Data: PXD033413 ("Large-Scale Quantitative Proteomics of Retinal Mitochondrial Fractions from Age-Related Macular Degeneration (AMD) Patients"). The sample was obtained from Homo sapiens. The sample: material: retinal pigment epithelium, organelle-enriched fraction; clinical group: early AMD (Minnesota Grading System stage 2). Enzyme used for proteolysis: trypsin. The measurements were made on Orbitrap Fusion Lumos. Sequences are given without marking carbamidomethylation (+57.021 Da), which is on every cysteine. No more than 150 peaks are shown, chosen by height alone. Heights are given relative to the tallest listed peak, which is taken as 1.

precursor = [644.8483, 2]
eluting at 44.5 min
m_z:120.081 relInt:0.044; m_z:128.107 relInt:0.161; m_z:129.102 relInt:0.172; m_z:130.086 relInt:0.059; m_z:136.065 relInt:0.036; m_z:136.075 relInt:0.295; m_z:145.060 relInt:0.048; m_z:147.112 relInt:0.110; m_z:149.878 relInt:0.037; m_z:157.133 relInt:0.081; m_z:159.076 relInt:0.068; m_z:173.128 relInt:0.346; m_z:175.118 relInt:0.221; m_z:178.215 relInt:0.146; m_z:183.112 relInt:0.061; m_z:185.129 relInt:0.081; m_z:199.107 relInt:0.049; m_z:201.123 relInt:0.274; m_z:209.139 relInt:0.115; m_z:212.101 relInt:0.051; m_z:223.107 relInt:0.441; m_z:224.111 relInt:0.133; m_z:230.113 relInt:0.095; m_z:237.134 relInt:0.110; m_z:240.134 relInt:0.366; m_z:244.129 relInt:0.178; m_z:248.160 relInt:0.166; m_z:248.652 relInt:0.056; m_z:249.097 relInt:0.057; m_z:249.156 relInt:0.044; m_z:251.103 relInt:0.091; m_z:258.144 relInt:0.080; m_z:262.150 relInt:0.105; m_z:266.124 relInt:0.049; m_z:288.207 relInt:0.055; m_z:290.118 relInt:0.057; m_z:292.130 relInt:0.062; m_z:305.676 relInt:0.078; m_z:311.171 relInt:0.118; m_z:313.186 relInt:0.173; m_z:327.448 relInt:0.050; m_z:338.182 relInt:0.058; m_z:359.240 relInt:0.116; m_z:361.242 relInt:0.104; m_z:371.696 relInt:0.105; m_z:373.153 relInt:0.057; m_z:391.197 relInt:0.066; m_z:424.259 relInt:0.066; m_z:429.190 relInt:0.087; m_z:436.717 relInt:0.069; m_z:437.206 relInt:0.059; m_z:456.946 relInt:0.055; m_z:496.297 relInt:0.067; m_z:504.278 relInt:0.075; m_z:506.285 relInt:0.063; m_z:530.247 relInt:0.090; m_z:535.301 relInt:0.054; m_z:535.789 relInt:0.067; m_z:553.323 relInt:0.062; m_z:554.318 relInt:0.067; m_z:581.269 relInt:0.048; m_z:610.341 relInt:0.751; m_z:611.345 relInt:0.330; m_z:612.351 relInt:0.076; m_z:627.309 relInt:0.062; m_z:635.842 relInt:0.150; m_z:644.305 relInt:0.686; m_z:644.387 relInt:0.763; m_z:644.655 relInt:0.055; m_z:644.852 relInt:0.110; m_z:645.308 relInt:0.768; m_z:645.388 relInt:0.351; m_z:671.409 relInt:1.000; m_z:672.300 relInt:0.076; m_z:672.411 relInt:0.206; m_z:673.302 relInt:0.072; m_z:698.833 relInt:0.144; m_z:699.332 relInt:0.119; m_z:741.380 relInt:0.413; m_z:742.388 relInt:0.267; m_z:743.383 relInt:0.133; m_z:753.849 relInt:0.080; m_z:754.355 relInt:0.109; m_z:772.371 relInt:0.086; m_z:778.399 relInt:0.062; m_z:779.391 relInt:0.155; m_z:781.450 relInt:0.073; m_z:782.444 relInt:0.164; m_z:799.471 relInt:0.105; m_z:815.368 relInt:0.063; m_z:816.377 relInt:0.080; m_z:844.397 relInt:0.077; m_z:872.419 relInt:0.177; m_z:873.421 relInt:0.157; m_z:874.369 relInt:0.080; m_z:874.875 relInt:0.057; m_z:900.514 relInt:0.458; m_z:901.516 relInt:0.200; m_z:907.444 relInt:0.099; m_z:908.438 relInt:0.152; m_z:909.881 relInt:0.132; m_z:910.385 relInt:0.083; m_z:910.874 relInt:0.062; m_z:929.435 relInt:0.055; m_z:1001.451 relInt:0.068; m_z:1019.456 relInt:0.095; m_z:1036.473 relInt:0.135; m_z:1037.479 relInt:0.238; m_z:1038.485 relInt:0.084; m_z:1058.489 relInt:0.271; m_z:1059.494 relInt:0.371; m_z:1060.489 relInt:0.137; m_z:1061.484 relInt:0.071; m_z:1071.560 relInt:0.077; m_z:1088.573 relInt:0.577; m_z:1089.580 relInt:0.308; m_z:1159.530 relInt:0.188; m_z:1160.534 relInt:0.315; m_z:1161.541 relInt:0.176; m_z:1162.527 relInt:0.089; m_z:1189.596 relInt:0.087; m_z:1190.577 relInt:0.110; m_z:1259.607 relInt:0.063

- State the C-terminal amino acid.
  Lysine, symbol K.

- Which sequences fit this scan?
  VTGMTQPNVLTK [0.99]

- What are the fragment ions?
  y1-H2O 129.102
y1-NH3 130.086
y1 147.112
a2 173.128
b2-H2O 183.112
b2 201.123
b3-H2O 240.134
y2 248.160
b3 258.144
int. TGM 290.118
int. PNV 311.171
y3 361.242
y10-H2O++ 535.789
precursor-H2O++ 635.842
precursor++ 644.852
y6 671.409
y6 13C 672.411
y7-H2O 781.450
y7-NH3 782.444
y7 799.471
y8 900.514
y8 13C 901.516
y10-NH3 1071.560
y10 1088.573
y10 13C 1089.580
Likely interfering peptide: SGVYQHVTGEMMGGHAIR [z=3] - b2 145.060, y1 175.118, b3 244.129, y3 359.240, y4 496.297, y5 553.323, y6 610.341, y7 741.380, b8 872.419, b10 1058.489, y11 1159.530